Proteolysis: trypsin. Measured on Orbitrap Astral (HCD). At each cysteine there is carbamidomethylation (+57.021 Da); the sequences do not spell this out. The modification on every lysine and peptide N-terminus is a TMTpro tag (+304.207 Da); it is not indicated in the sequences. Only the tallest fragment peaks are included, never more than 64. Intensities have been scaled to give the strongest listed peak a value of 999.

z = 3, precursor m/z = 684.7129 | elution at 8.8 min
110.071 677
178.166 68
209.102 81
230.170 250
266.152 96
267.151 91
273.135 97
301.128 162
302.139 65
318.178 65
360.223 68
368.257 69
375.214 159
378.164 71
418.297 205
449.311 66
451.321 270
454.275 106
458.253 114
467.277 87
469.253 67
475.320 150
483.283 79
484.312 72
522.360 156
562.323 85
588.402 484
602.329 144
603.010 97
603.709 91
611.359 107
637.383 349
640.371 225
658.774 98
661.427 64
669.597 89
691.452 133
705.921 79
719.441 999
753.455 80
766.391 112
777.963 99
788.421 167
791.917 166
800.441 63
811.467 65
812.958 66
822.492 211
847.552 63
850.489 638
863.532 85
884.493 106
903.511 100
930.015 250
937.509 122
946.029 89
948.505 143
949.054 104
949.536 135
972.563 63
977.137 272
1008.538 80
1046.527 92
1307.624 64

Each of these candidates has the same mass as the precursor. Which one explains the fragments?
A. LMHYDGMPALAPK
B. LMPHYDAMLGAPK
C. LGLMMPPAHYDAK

C; LGLMMPPAHYDAK. Matching b and y ions: 3 for A, 2 for B and 12 for C.

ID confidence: 0.99
Peak labels: immonium H at 110.071, int. AH at 209.102, int. PPA at 266.152, int. HY-28 at 273.135, int. HY at 301.128, b1 at 418.297, y1 at 451.321, y5^2+ at 469.253, b2 at 475.320, y2 at 522.360, b3 at 588.402, y3 at 637.383, a4 at 691.452, b4 at 719.441, y4 at 800.441, a5 at 822.492, b5 at 850.489, y5 at 937.509, y6 at 1008.538